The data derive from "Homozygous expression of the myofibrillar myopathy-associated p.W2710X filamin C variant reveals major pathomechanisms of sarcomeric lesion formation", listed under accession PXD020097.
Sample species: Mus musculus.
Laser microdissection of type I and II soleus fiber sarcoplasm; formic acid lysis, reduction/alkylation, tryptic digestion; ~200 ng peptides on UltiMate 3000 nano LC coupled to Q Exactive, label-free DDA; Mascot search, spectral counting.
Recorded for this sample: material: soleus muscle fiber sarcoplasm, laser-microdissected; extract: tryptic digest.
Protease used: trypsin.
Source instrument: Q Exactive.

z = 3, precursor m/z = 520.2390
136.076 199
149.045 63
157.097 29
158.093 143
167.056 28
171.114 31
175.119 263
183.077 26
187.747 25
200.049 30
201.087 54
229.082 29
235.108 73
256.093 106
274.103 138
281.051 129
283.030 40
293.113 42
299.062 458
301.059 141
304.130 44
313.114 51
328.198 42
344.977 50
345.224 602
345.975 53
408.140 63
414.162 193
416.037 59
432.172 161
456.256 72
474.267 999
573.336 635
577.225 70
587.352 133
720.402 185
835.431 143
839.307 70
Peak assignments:
175.119	y1 +R
345.224	y3 +GL
474.267	y4 +E
573.336	y5 +V
720.402	y6 +F
835.431	y7 +D
274.103	b2 +[Carbamidomethyl]-DT
432.172	b4 +GT
839.307	b7 +YED
158.093	y1-NH3
328.198	y3-NH3
456.256	y4-H2O
256.093	b2-H2O
313.114	b3-H2O
414.162	b4-H2O
577.225	b5-H2O
171.114	int(GL)
293.113	int(YE)
408.140	int(YED)
136.076	imm Y
ID: [Carbamidomethyl]-DTGTYEDFVEGLR
Confidence: moderate
Also possible: n/a